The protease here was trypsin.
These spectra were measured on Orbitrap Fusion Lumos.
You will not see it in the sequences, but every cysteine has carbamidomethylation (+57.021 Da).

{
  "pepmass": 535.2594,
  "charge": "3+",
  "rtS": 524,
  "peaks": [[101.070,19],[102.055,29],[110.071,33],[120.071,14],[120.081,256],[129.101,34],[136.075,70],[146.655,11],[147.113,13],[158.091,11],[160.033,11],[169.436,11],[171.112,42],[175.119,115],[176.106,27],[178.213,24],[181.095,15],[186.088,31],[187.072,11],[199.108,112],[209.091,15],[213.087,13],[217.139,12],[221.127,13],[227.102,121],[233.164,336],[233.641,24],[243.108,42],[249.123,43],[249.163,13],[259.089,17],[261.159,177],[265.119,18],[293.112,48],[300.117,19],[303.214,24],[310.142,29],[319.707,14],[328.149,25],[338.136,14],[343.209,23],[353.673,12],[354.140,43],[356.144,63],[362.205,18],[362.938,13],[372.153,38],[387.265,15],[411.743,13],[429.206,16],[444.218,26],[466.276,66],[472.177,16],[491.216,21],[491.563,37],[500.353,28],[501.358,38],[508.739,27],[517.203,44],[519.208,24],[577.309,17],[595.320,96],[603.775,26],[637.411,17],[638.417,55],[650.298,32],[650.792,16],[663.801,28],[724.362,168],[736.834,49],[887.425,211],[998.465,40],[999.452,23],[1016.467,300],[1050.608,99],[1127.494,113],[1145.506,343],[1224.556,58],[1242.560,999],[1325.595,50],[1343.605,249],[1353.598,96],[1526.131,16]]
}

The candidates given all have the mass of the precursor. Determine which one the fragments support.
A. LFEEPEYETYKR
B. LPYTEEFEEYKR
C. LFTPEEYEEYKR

C, which is LFTPEEYEEYKR.

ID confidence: secure
Matched peaks: y1 (175.119), y2 (303.214), y3 (466.276), y3++ (233.641), y4 (595.320), y5 (724.362), y6 (887.425), y6++ (444.218), y7 (1016.467), y7++ (508.739), y8 (1145.506), y9 (1242.560), y10 (1343.605), b2 (261.159), b3 (362.205), y1-NH3 (158.091), y4-H2O (577.309), y7-H2O (998.465), y7-NH3 (999.452), y8-H2O (1127.494), y9-H2O (1224.556), y10-H2O (1325.595), y10-NH3++ (663.801), y11-H2O++ (736.834), a2 (233.164), internal TP-CO (171.112), internal TP-H2O (181.095), internal TP (199.108), internal PE-H2O (209.091), internal FT-CO (221.127), internal PE (227.102), internal FT (249.123), internal EY-CO (265.119), internal EY (293.112), internal TPE-H2O (310.142), internal TPE (328.149), internal PEE-H2O (338.136), internal PEE (356.144), internal PEEY (519.208), immonium E (102.055), immonium F (120.081), immonium Y (136.075)